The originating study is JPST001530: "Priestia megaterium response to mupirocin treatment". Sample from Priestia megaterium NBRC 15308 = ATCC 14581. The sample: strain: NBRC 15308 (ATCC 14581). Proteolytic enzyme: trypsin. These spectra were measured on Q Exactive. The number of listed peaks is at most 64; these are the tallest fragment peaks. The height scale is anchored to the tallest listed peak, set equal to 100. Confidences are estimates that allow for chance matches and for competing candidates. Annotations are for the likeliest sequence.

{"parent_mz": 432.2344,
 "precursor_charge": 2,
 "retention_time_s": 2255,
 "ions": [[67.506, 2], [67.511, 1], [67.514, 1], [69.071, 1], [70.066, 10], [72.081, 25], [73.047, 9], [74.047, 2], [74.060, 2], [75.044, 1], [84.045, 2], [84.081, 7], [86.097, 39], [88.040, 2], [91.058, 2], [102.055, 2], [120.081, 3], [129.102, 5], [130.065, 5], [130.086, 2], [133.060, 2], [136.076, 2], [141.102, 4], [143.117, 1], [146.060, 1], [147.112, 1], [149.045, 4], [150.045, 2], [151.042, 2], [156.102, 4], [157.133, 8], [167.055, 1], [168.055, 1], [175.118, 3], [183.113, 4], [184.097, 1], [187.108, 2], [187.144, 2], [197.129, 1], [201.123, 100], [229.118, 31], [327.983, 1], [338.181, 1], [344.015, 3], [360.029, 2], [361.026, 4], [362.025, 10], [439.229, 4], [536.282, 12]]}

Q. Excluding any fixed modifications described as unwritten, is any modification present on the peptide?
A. No modifications to list.

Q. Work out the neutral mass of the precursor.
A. First m/z − 1.00728, then × 2: 862.454 Da.

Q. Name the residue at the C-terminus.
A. R, that is, arginine.

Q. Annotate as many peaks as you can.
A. y1 at 175.118; y2 at 338.181; y3 at 439.229; y4 at 536.282; b2 at 229.118; a1 at 88.040; a2 at 201.123; internal-VP at 197.129; immonium P at 70.066; immonium V at 72.081; immonium T at 74.060; immonium L/I at 86.097; immonium Y at 136.076

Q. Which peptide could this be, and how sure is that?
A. DIVPTYR
Assignment confidence: 95%

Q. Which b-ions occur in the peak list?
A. b2.

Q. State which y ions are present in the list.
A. y1, y2, y3 and y4.